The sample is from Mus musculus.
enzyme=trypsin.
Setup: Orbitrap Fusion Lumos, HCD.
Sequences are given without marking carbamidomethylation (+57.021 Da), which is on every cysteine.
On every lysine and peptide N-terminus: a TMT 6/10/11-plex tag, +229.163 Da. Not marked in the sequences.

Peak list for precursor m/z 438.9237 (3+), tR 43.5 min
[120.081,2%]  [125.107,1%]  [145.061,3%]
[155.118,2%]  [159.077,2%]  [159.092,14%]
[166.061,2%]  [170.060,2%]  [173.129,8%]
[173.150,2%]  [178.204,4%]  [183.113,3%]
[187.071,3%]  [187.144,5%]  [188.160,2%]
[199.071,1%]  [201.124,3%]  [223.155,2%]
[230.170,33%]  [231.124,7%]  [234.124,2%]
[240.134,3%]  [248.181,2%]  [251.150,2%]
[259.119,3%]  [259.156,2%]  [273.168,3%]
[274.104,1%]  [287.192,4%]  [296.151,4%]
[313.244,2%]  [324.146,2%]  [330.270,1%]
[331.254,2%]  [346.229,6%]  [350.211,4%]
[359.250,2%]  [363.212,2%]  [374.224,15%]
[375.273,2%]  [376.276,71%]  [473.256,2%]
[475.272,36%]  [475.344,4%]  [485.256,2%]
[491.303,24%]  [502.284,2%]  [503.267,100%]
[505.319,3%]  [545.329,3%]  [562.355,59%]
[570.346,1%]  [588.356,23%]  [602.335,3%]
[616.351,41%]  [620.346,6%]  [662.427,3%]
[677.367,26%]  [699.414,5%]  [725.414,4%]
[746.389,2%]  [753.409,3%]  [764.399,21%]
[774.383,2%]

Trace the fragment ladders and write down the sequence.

Neutral mass 1313.749 Da (precursor m/z 438.9237, 3+).

Start at 19.018 (water plus a proton) and follow the y series from the C-terminus:
y1 376.276: +357.258 = K(+229.16)
y2 562.355: +186.079 = W
y3 699.414: +137.059 = H
From the last y ion to the whole peptide (MH+): 615.34 = an unresolved gap

b fragments, read from the N-terminus, starting with one proton (1.007):
b1 287.192: +286.185 = G with the terminal +229.16
b2 374.224: +87.032 = S
b3 503.267: +129.043 = E
b4 616.351: +113.084 = L/I
b5 753.409: +137.058 = H
From the last b ion to the whole peptide (MH+, less water): 543.34 = a gap that may be K(+229.16) + W (this step gives no order)

Peptide: GSELHWK | calculated mass: 1313.750 Da. These steps cannot tell L from I.

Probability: 99%
Assigned peaks: 159.092 -> imm W; 223.155 -> LH-CO internal; 230.170 -> tag ion; 251.150 -> LH internal; 273.168 -> y2-NH3^2+; 287.192 -> b1; 296.151 -> HW-CO internal; 324.146 -> HW internal; 346.229 -> a2; 350.211 -> y3^2+; 359.250 -> y1-NH3; 374.224 -> b2; 376.276 -> y1; 475.272 -> a3; 485.256 -> b3-H2O; 503.267 -> b3; 545.329 -> y2-NH3; 562.355 -> y2; 588.356 -> a4; 616.351 -> b4; 699.414 -> y3; 725.414 -> a5; 753.409 -> b5